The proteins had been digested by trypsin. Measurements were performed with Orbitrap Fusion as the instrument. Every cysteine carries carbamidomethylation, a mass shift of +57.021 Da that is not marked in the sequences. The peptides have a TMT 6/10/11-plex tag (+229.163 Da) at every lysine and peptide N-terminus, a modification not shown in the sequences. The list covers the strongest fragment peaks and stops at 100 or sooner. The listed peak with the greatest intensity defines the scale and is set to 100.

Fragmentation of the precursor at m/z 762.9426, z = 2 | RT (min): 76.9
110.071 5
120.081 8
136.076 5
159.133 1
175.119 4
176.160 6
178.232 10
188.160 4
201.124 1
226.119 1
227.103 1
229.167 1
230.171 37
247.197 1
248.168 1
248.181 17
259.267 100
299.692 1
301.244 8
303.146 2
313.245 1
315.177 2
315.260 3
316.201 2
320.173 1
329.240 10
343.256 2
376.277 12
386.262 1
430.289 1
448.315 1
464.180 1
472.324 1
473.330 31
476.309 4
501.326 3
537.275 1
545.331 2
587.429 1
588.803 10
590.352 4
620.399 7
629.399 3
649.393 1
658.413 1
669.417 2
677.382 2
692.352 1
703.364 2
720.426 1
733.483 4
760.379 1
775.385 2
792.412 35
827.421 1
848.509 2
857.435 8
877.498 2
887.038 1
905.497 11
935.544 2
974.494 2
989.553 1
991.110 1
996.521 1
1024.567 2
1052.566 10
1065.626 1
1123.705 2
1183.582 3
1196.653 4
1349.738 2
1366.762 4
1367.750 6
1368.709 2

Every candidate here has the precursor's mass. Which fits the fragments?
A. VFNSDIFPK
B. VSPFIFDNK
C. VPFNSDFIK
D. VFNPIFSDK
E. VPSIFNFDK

Option A: VFNSDIFPK. Counting the matched b and y ions gives 14 for A, 3 for B, 3 for C, 6 for D and 3 for E.

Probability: 99%
Peak assignments: 230.171 [intact tag], 792.412 [b5], 473.330 [y2], 376.277 [y1], 905.497 [b6], 1052.566 [b7], 329.240 [b1], 120.081 [imm F], 301.244 [a1], 620.399 [y3], 733.483 [y4], 1196.653 [y8], 590.352 [b3], 476.309 [b2], 935.544 [y6], 1024.567 [a7], 677.382 [b4], 848.509 [y5], 877.498 [a6], 775.385 [b5-NH3], 448.315 [a2], 649.393 [a4], 464.180 [FNSD internal]